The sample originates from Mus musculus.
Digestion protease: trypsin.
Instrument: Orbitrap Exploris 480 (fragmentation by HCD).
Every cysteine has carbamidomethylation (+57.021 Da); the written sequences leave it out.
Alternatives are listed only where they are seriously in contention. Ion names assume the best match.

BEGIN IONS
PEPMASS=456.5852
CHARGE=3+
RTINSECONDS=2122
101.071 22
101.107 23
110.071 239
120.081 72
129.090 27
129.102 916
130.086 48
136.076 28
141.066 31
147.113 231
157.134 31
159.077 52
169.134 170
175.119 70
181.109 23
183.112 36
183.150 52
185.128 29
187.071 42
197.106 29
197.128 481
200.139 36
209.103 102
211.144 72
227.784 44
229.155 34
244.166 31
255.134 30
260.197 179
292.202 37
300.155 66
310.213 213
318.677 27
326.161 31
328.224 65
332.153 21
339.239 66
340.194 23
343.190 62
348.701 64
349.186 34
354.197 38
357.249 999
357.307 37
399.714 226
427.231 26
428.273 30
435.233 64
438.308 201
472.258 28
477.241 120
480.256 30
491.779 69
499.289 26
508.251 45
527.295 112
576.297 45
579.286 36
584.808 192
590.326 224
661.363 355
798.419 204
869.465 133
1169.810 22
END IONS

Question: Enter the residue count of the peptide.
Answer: 13 residues long.

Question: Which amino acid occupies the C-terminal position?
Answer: Arginine, symbol R.

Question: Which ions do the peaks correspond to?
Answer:
y1	175.119
y3	349.186
y4	477.241
y5	590.326
y6	661.363
y7	798.419
y7(2+)	399.714
y8	869.465
y8(2+)	435.233
y9(2+)	491.779
y10(2+)	527.295
y11(2+)	584.808
b2	200.139
b5	499.289
b7(2+)	354.197
y3-17	332.153
y11-17(2+)	576.297
b2-17	183.112
N[Deamidated]AL internal	300.155
immonium Q	101.071
immonium K	101.107
immonium H	110.071

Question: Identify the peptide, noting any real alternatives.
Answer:
#1 AKN[Deamidated]ALAHALQSSR, almost certain, 99%

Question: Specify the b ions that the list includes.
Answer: b2, b5 and b7.

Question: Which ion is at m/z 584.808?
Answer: The peak at m/z 584.808 is the ion y11(2+), which here means the last 11 residues (NALAHALQSSR), charge 2+.

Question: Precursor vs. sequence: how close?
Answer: Calculated m/z 456.5845 implies an error of +1.5 ppm.

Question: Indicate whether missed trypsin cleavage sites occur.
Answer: 1 altogether: after K2.